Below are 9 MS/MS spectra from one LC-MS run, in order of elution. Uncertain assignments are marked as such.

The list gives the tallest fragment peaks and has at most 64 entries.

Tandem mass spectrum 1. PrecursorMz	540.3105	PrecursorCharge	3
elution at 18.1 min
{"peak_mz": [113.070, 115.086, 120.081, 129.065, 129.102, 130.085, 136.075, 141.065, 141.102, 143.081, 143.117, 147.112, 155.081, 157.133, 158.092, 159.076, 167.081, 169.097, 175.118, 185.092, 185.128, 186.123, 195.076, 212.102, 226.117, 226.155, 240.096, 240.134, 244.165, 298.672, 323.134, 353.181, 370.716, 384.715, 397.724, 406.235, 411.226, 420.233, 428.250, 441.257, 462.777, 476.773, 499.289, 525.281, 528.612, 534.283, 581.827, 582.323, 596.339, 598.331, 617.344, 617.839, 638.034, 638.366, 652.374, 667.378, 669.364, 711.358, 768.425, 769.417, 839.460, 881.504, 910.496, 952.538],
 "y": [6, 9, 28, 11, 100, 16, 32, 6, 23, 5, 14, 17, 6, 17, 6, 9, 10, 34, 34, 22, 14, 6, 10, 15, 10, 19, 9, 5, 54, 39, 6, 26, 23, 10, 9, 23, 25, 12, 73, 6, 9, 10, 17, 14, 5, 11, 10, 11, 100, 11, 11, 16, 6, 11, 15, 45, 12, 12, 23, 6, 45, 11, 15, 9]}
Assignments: 115.086 internal AA-CO, 129.102 y1-H2O+, 130.085 y1-NH3+, 141.102 internal AP-CO, 143.081 internal AA, 147.112 y1+, 157.133 internal AL-CO, 169.097 internal AP, 185.092 internal AP[Oxidation], 185.128 internal AL, 226.155 b2+, 240.134 internal APA, 244.165 y2+, 298.672 y6++, 353.181 internal APAP[Oxidation], 384.715 b7++, 411.226 y4-NH3+, 420.233 b8++, 428.250 y4+, 476.773 b9++, 499.289 y5+, 596.339 y6+, 667.378 y7+, 768.425 b7+, 839.460 b8+, 952.538 b9+
Call: KPKEDVAALAPAP[Oxidation]APK (0.70)

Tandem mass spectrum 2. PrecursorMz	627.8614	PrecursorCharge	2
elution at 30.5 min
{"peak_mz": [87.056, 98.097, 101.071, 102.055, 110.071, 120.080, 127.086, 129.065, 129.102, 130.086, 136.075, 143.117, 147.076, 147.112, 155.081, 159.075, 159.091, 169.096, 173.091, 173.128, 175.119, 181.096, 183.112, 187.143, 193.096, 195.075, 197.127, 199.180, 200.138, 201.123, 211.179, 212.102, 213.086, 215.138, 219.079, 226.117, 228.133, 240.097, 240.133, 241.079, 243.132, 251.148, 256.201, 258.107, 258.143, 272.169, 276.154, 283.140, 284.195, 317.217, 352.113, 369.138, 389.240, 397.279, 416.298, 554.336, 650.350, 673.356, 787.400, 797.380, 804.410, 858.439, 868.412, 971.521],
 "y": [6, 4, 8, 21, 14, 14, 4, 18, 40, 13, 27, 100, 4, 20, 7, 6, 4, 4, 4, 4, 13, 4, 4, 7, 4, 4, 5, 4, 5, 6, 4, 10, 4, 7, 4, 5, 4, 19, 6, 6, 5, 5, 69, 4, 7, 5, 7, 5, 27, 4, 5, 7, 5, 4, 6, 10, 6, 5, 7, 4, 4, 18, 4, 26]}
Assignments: 87.056 imm(N), 129.102 y1-H2O+, 130.086 y1-NH3+, 143.117 a1+, 147.112 y1+, 256.201 a2+, 284.195 b2+, 317.217 y3+, 397.279 b3+, 673.356 y7+, 787.400 y8+, 858.439 y9+, 971.521 y10+
Call: [Carbamidomethyl]-ILIANNGNAAVK (0.70)

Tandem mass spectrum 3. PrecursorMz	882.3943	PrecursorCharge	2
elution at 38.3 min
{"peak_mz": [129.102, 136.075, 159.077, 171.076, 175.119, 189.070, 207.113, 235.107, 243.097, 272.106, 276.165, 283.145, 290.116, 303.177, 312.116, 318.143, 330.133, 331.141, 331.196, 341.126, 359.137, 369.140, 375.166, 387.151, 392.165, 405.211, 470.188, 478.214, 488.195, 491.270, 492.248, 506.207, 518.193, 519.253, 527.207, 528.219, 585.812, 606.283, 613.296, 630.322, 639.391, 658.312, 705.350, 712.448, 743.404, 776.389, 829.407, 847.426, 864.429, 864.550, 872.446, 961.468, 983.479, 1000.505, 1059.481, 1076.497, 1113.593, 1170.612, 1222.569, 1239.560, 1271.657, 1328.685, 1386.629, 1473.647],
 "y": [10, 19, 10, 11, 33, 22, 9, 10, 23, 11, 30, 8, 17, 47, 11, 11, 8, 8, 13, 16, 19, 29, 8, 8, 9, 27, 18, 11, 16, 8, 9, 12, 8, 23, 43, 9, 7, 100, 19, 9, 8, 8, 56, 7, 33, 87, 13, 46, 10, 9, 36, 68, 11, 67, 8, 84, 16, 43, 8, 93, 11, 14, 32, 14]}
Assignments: 136.075 imm(Y), 159.077 internal GT, 175.119 y1+, 189.070 b2+, 207.113 internal SF-CO, 235.107 internal SF, 272.106 b3-H2O+, 290.116 b3+, 303.177 y2+, 359.137 b4-H2O+, 506.207 b5-H2O+, 519.253 y4+, 606.283 y5+, 705.350 y6+, 776.389 y7+, 829.407 y8-H2O+, 847.426 y8+, 961.468 y9+, 1076.497 y10+, 1239.560 y11+, 1386.629 y12+, 1473.647 y13+
Call: MGTSFYDNAAVSSEQR as its M+1 isotope (0.99)
Modifications: none
Formula: C73H111N21O28S

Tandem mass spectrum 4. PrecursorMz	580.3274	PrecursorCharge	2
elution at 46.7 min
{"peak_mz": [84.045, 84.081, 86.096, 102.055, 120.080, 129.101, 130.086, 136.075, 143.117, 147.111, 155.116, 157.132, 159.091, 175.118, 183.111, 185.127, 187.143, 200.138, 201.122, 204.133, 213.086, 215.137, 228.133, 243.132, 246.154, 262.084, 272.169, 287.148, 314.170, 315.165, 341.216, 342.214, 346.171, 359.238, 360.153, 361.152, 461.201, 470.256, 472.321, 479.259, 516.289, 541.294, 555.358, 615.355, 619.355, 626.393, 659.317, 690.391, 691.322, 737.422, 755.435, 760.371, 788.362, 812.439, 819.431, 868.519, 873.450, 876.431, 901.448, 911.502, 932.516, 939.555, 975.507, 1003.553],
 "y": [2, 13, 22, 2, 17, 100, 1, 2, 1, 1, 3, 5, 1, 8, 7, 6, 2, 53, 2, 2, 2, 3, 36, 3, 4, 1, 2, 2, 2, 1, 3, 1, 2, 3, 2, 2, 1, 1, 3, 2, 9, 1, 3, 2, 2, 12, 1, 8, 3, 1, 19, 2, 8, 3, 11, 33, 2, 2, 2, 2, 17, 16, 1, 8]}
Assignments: 84.045 imm(E-H2O), 86.096 imm(L/I), 102.055 imm(E), 129.101 a1+, 157.132 internal AL-CO, 175.118 y1+, 185.127 internal AL, 200.138 a2+, 215.137 internal LE-CO, 228.133 b2+, 243.132 internal LE, 246.154 y2+, 314.170 internal ALE, 341.216 b3+, 342.214 y3-NH3+, 359.238 y3+, 461.201 internal LEAM[Oxidation], 470.256 b4+, 472.321 y4+, 541.294 b5+, 555.358 y5-CH4SO+, 619.355 y5+, 626.393 y6-CH4SO+, 690.391 y6+, 755.435 y7-CH4SO+, 819.431 y7+, 868.519 y8-CH4SO+, 932.516 y8+, 939.555 y9-CH4SO+, 1003.553 y9+
Call: [Carbamidomethyl]-VALEAM[Oxidation]ILAR (0.85)
Modifications: carbamidomethylation on the N-terminus and oxidation on M6
Formula: C50H90N14O15S
Mass error: -2.4 ppm

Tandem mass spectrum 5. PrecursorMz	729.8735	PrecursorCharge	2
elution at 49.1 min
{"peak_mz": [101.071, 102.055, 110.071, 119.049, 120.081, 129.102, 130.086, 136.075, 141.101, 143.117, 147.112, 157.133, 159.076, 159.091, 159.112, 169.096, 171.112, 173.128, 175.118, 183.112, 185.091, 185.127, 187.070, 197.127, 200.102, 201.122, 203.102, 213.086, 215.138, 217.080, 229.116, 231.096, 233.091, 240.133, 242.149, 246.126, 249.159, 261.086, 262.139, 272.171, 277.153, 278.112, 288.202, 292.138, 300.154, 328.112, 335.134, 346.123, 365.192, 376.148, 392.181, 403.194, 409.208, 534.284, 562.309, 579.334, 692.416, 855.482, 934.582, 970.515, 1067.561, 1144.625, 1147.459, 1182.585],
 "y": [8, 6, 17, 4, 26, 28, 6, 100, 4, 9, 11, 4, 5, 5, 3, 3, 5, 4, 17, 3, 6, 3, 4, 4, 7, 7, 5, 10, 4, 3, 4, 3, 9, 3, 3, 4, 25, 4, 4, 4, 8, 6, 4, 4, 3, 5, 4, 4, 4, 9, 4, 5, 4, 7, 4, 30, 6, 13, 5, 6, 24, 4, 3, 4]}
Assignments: 110.071 imm(H), 136.075 imm(Y), 175.118 y1+, 185.091 internal DP-CO, 201.122 internal LD-CO, 213.086 internal DP, 229.116 internal LD, 249.159 a2+, 277.153 b2+, 288.202 y2+, 292.138 internal PH[Carbamidomethyl], 328.112 internal DPD, 376.148 internal PDY, 392.181 b3+, 534.284 y8++, 562.309 y4-NH3+, 579.334 y4+, 692.416 y5+, 855.482 y6+, 970.515 y7+, 1067.561 y8+, 1182.585 y9+
Call: YLDPDYLPH[Carbamidomethyl]LR (0.75)

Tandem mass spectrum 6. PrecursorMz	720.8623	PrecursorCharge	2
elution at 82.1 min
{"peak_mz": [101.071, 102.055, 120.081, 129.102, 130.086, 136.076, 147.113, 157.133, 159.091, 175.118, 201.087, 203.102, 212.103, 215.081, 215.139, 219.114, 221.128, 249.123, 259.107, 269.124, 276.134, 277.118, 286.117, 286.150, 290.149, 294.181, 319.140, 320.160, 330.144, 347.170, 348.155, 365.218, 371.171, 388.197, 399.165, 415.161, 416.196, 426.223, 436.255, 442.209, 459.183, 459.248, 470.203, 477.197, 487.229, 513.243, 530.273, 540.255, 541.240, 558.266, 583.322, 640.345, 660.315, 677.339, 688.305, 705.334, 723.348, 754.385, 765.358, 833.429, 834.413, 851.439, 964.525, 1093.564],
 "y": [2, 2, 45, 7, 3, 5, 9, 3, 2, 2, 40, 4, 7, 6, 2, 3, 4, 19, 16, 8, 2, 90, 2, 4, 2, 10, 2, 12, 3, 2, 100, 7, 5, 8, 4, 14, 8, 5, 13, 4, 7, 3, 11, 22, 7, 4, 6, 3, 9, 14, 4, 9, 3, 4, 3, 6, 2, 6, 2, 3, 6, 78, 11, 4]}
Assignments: 102.055 a1+, 120.081 imm(F), 129.102 y1-H2O+, 130.086 y1-NH3+, 147.113 y1+, 201.087 internal AE, 212.103 internal PN, 219.114 internal FA, 249.123 a2+, 259.107 b2-H2O+, 269.124 internal PNG, 276.134 internal GFA, 277.118 b2+, 290.149 internal FAA, 294.181 y2+, 319.140 internal NGF, 320.160 a3+, 330.144 b3-H2O+, 347.170 internal GFAA, 348.155 b3+, 365.218 y3+, 426.223 y8++, 436.255 y4+, 459.183 b4-H2O+, 477.197 b4+, 487.229 internal PNGFA, 558.266 internal PNGFAA, 583.322 y5+, 640.345 y6+, 754.385 y7+, 834.413 y8-NH3+, 851.439 y8+, 964.525 y9+, 1093.564 y10+
Call: [Formyl]-TFAEIPNGFAAFK (0.85)
Modifications: formylation on the N-terminus
Formula: C69H97N15O19
Mass error: +1.1 ppm

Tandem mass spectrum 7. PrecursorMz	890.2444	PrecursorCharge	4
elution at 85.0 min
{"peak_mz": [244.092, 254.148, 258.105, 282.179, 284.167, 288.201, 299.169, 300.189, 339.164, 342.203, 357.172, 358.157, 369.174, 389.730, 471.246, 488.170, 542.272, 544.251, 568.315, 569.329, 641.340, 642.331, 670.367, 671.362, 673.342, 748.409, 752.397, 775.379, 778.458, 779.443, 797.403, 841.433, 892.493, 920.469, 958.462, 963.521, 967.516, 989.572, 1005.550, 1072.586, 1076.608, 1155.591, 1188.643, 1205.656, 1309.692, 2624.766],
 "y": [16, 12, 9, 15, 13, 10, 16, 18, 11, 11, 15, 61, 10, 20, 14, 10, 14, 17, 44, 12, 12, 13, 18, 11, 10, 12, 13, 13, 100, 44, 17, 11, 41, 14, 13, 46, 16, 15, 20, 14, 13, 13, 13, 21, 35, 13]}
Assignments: 282.179 b3-H2O+, 284.167 y2+, 299.169 internal IAN, 300.189 b3+, 357.172 internal ADIG, 358.157 internal LED, 389.730 y8++, 544.251 b5+, 568.315 y6+, 778.458 y8+, 841.433 b16-NH3++, 892.493 y9+, 963.521 y10+, 967.516 y28+++, 1076.608 y11+, 1188.643 y12-NH3+, 1205.656 y12+
Call: SVLEDIIAVEISKDADIGKIELEIANPIAAAAHK as its M+1 isotope (0.90)
Modifications: none
Formula: C158H266N40O52

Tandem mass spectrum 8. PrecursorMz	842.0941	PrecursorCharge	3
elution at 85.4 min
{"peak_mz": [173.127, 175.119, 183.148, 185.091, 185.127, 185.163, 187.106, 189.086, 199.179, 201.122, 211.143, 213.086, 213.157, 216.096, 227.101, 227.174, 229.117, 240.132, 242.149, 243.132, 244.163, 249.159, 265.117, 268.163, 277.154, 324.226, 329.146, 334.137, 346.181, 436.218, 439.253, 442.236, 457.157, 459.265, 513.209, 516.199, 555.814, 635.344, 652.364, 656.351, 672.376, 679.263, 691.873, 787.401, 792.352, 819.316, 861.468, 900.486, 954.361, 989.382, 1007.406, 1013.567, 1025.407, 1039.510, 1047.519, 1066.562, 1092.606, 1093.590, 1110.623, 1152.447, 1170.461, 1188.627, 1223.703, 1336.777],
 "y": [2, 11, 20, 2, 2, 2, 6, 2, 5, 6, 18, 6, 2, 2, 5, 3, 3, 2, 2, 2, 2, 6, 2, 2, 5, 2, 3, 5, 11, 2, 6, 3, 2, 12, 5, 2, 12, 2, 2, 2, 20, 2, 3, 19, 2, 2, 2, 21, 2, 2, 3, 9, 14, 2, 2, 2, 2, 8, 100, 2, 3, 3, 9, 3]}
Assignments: 175.119 y1+, 183.148 internal IP-CO, 185.163 internal VI-CO, 189.086 b2+, 199.179 internal II-CO, 201.122 internal LD-CO, 211.143 internal IP, 213.157 internal VI, 227.174 internal II, 229.117 internal LD, 249.159 internal YI-CO, 265.117 internal TY, 277.154 internal YI, 324.226 internal IIP, 329.146 internal DNV, 334.137 b3-H2O+, 346.181 y3+, 439.253 internal PLLD, 442.236 y4-NH3+, 459.265 y4+, 555.814 y10++, 652.364 internal PLLDNV, 672.376 y6+, 787.401 y7+, 900.486 y8+, 1007.406 b11-H2O+, 1013.567 y9+, 1025.407 b11+, 1092.606 y10-H2O+, 1093.590 y10-NH3+, 1110.623 y10+, 1170.461 b12-H2O+, 1223.703 y11+, 1336.777 y12+
Call: STYSAN[Deamidated]GSGQAYIIPLLDNVIGNR (0.85)
Modifications: deamidation on N6
Formula: C110H174N30O38
Mass error: -0.0 ppm

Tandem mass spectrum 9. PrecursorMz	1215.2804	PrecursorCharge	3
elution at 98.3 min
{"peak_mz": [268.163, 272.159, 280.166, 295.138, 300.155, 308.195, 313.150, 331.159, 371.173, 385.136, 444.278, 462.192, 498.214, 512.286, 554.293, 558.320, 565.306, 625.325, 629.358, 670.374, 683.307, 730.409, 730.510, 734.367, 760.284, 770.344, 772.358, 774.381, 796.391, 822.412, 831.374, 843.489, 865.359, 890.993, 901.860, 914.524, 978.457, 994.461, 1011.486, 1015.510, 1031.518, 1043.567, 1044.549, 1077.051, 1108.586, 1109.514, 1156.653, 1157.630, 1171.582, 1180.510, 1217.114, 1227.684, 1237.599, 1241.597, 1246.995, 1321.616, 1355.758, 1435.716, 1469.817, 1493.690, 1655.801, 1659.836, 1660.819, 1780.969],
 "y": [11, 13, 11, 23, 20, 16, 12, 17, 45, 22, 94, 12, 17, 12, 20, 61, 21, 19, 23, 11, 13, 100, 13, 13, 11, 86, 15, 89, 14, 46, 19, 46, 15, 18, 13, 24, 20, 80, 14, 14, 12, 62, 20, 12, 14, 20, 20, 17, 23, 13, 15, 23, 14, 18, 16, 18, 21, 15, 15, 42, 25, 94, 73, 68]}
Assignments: 272.159 a2+, 295.138 internal NPT-H2O, 300.155 b2+, 313.150 internal NPT, 371.173 internal PIC[Carbamidomethyl], 385.136 internal PGDD, 444.278 y4+, 498.214 internal PGDDI, 554.293 internal PGSALQ, 558.320 y5+, 629.358 y6+, 730.409 y7+, 734.367 b6+, 831.374 b7-H2O+, 843.489 y8+, 890.993 y18++, 914.524 y9+, 978.457 b8-H2O+, 1043.567 y10+, 1156.653 y11+, 1227.684 y12+, 1355.758 y13+, 1493.690 b13+, 1780.969 y18+
Call: E[Carbamidomethyl]LLSAYDFPGDDIPIC[Carbamidomethyl]PGSALQAIEAITANPTVK (0.25) or [Carbamidomethyl]-ELLSAYDFPGDDIPIC[Carbamidomethyl]PGSALQAIEAITANPTVK (0.10)

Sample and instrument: Sampled organism(s): Phaeodactylum tricornutum. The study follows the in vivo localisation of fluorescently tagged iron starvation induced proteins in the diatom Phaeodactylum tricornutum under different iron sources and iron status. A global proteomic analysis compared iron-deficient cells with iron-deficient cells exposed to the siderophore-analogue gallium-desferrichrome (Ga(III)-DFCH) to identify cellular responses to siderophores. Sample details: material: cells. Proteins were cut into peptides with trypsin. Mass spectrometer: Q Exactive Plus.